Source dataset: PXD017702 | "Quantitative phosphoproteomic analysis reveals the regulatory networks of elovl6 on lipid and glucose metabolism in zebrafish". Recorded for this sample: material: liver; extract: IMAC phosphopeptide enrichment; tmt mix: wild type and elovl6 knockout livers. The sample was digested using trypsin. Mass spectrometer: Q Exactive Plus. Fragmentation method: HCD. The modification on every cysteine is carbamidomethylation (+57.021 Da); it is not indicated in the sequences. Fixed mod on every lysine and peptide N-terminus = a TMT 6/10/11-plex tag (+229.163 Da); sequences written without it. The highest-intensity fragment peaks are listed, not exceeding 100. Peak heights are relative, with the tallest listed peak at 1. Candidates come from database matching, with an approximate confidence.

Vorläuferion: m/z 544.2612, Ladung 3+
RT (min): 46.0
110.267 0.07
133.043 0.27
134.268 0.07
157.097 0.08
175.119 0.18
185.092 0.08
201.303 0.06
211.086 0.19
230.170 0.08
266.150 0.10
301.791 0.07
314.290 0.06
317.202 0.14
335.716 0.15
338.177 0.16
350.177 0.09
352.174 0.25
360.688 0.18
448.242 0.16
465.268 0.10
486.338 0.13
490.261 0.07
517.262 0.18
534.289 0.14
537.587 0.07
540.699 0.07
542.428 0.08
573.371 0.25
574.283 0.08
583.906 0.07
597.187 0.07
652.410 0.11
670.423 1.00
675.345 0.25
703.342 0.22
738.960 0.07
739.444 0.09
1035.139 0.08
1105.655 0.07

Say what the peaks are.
{"175.119": "y1", "486.338": "y4", "573.371": "y5", "670.423": "y6", "335.716": "y6^2", "317.202": "b1", "448.242": "b2", "652.410": "y6-18", "517.262": "b3-98", "703.342": "b4-98", "157.097": "int PS-28", "185.092": "int PS", "133.043": "C(cam) immonium", "230.170": "cleaved tag"}

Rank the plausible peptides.
SMS[Phospho]WCPSVVLR [confident]

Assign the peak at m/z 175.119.
Ion: y1. m/z: 175.119. Corresponds to the last residue (R), charge 1+.

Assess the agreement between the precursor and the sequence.
Theoretical m/z = 544.2610, thus error = +0.4 ppm.

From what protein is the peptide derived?
A-kinase anchor protein 13 isoform X1 (akap13, A0A8M3AWE0), residues 1300 to 1310.